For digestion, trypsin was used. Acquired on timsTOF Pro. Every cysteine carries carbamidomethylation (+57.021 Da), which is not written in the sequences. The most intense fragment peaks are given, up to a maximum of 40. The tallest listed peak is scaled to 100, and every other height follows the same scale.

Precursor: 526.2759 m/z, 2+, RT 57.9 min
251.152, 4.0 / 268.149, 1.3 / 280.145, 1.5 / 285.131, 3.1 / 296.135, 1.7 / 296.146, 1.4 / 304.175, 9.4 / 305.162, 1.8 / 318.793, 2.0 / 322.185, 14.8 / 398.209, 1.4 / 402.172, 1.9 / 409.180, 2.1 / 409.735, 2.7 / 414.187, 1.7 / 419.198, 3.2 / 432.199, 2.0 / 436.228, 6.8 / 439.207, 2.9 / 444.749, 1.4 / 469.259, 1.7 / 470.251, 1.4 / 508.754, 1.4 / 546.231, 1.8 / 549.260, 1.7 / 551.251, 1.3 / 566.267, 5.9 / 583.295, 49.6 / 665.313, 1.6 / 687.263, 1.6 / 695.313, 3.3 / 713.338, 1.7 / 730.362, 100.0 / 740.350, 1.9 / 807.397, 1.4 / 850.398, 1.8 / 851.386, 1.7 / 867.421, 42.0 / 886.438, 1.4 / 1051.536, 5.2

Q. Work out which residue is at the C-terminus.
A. R = arginine.

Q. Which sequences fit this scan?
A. ALHFFNFR
Posterior probability: 99%

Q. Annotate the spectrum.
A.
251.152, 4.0 unassigned / 268.149, 1.3 unassigned / 280.145, 1.5 unassigned / 285.131, 3.1 int(HF) / 296.135, 1.7 unassigned / 296.146, 1.4 unassigned / 304.175, 9.4 b(3)-H2O / 305.162, 1.8 y(2)-NH3 / 318.793, 2.0 unassigned / 322.185, 14.8 b(3) / 398.209, 1.4 unassigned / 402.172, 1.9 unassigned / 409.180, 2.1 unassigned / 409.735, 2.7 unassigned / 414.187, 1.7 unassigned / 419.198, 3.2 y(3)-NH3 / 432.199, 2.0 int(HFF) / 436.228, 6.8 y(3) / 439.207, 2.9 unassigned / 444.749, 1.4 unassigned / 469.259, 1.7 unassigned / 470.251, 1.4 unassigned / 508.754, 1.4 unassigned / 546.231, 1.8 unassigned / 549.260, 1.7 unassigned / 551.251, 1.3 unassigned / 566.267, 5.9 y(4)-NH3 / 583.295, 49.6 y(4) / 665.313, 1.6 unassigned / 687.263, 1.6 unassigned / 695.313, 3.3 unassigned / 713.338, 1.7 b(6)-NH3 / 730.362, 100.0 b(6) / 740.350, 1.9 unassigned / 807.397, 1.4 unassigned / 850.398, 1.8 y(6)-NH3 / 851.386, 1.7 unassigned / 867.421, 42.0 y(6) / 886.438, 1.4 unassigned / 1051.536, 5.2 prec

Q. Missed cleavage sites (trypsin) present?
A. It has none.

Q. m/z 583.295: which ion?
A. The peak at m/z 583.295 comes from y(4), that is, the last 4 residues (FNFR), charge 1+.